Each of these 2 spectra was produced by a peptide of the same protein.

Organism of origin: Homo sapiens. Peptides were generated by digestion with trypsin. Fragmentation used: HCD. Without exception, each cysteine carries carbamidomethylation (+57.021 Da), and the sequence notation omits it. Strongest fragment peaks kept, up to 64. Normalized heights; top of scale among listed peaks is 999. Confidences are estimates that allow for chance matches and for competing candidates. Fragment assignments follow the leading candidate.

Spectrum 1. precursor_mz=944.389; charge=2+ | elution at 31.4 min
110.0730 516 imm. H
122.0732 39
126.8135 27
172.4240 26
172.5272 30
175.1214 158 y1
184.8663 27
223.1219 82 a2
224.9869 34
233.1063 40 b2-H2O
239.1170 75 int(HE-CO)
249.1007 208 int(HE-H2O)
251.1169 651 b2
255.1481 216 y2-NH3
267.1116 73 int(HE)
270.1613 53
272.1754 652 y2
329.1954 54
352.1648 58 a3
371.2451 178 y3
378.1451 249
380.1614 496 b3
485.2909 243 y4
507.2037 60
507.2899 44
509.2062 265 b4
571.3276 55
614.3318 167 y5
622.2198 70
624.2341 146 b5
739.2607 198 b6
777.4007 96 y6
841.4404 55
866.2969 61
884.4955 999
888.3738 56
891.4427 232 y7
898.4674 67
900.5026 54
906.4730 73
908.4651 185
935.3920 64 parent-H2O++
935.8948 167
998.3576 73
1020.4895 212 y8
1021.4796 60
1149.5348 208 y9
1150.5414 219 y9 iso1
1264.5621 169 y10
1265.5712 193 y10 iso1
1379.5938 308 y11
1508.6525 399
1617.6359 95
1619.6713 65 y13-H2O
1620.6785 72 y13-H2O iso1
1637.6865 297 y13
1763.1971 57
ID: (ac)-AHEEDDEENYENVPR - 99%

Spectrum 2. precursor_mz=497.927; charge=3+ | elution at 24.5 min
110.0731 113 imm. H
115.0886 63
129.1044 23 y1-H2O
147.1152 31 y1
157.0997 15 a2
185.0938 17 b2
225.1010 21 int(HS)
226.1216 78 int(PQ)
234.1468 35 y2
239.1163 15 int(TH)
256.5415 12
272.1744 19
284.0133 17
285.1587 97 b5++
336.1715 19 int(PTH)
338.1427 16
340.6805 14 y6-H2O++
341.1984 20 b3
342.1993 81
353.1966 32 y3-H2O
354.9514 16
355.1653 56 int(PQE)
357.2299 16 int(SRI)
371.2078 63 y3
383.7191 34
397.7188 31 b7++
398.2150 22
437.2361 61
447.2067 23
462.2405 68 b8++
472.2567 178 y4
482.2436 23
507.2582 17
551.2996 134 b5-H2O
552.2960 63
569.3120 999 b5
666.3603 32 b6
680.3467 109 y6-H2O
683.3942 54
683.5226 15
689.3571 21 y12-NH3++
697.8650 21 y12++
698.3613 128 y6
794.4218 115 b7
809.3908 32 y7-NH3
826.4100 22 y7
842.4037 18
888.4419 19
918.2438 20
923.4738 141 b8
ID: PSRIDPQEPTHSK - 99%

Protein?
Fc receptor-like protein 3 (FCRL3, Q96P31).

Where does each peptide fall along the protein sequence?
PSRIDPQEPTHSK (627-639), AHEEDDEENYENVPR (713-727).

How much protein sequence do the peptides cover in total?
Together they cover 28 out of 734 residues (4%).